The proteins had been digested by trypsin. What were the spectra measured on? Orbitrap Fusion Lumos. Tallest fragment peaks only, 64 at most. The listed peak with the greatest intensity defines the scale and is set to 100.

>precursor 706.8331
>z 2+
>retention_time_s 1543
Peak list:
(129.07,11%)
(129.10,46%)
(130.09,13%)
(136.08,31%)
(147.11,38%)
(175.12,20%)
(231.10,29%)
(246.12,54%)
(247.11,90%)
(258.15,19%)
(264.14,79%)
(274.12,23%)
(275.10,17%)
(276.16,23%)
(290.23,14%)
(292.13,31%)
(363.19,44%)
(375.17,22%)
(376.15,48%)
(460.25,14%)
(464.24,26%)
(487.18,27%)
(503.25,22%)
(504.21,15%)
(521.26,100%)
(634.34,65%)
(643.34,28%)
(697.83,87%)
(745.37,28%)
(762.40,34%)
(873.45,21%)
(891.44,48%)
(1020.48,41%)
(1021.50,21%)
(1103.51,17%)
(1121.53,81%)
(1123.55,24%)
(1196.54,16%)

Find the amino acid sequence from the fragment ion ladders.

Precursor m/z 706.8331 at 2+ works out to 1411.652 Da neutral mass.

Here is the y series, read from the C-terminus and starting from water plus a proton (19.018):
y1 147.11: +128.09 = K
y2 276.16: +129.05 = E
y3 363.19: +87.03 = S
y4 464.24: +101.05 = T
y5 521.26: +57.02 = G
y6 634.34: +113.08 = L/I
y7 762.40: +128.06 = Q
y8 891.44: +129.04 = E
y9 1020.48: +129.04 = E
y10 1121.53: +101.05 = T
Gap from the last y ion to MH+: 291.13 = a gap (could be Q + Y, in either order)

So far the sequence reads {291.13}TEEQLGTSEK, with masses in place of the unread parts. L is written for L/I.

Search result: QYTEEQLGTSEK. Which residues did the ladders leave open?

291.13: QY, 291.122 by calculation
Whole peptide: calculated 1411.647 Da, measured 1411.652.

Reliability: 0.99
Identified fragments:
521.26,y5+
697.83,p-H2O++
1121.53,y10+
264.14,a2+
634.34,y6+
376.15,b3-NH3+
891.44,y8+
129.10,y1-H2O+
363.19,y3+
1020.48,y9+
147.11,y1+
762.40,y7+
136.08,imm. Y
292.13,b2+
231.10,int(TE)
745.37,y7-NH3+
464.24,y4+
276.16,y2+
274.12,b2-H2O+
503.25,y5-H2O+
375.17,b3-H2O+
873.45,y8-H2O+
258.15,y2-H2O+
275.10,b2-NH3+
1103.51,y10-H2O+
504.21,b4-H2O+
130.09,y1-NH3+